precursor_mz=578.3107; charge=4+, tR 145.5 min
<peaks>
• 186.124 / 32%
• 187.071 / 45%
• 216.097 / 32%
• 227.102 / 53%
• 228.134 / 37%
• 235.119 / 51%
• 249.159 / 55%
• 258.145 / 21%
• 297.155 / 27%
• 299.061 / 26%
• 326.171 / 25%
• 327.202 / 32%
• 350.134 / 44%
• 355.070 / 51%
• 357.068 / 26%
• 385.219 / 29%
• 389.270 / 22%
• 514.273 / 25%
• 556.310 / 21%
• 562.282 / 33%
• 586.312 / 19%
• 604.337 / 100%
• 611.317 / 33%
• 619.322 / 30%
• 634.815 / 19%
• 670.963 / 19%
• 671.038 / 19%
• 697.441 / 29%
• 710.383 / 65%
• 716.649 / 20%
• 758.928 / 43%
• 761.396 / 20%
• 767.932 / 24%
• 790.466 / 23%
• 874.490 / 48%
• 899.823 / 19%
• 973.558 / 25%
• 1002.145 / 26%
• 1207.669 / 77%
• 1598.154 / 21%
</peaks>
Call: GEYLGGTVQVVPHVIDEIKEK
How sure: highly likely
Modified residues: none | Calculated monoisotopic mass: 2309.2267 Da | Matched intensity: 37% | Cleavages seen: 5 of 20 | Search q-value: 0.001 | Organism: Chlorobaculum tepidum
Assignments: 604.337: y10^2; 1207.669: y10; 874.490: y7; 187.071: b2; 350.134: b3; 758.928: y13-17^2; 228.134: int LGG; 327.202: int VQV; 216.097: int GGT; 973.558: y8; 258.145: y2-18
Likely interfering peptide: RLDPEVFEAIANETK (3+), giving 385.219: b3; 562.282: y5; 611.317: b5; 710.383: b6

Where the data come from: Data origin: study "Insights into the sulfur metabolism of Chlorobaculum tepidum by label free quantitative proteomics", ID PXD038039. Source organism: Chlorobaculum tepidum TLS. Recorded for this sample: material: whole cell lysate; time: 40 hours post incubation. Proteolytic enzyme: trypsin. The data were collected using HCD fragmentation.